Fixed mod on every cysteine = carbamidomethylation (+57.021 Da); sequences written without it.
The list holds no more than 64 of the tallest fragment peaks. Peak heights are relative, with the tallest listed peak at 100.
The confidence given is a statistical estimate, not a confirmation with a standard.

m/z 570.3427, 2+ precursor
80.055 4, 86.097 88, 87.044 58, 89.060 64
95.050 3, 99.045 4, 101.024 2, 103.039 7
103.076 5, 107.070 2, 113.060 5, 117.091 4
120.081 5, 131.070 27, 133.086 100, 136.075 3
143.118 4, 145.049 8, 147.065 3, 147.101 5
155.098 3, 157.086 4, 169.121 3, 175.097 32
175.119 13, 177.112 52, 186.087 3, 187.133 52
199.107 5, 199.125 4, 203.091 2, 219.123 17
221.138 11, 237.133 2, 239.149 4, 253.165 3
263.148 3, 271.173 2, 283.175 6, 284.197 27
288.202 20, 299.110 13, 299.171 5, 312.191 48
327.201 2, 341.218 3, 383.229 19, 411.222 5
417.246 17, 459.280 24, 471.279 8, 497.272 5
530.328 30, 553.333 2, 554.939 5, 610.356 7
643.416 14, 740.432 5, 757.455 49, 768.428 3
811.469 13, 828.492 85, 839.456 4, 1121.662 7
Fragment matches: 86.10 imm L/I, 175.12 y1, 186.09 AN internal, 199.11 b2, 271.17 y2-NH3, 284.20 a3, 288.20 y2, 299.17 LAN internal, 312.19 b3, 341.22 NLL internal, 383.23 b4, 417.25 y3, 497.27 b5, 530.33 y4, 610.36 b6, 643.42 y5, 740.43 y6-NH3, 757.46 y6, 811.47 y7-NH3, 828.49 y7
Rank 1: [+27.9949]-LGLANLLELR - 90%
Theoretical neutral mass: 1138.6710 Da
Precursor mass error: -0.1 ppm
Precursor neutral mass: 1138.671 Da
Order taken from the database: L1-G2

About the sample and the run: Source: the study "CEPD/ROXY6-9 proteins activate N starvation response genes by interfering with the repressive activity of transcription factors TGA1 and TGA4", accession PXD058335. Biological source: Arabidopsis thaliana. Sample conditions: strain: Col-0; material: root; treatment: biotin 150 µM, 1 h; extract: streptavidin pull-down of biotinylated proteins. Proteins were cut into peptides with trypsin. The measurements were made on Q Exactive HF. Where isotope peaks gave a fragment's charge, it was converted to its singly charged m/z.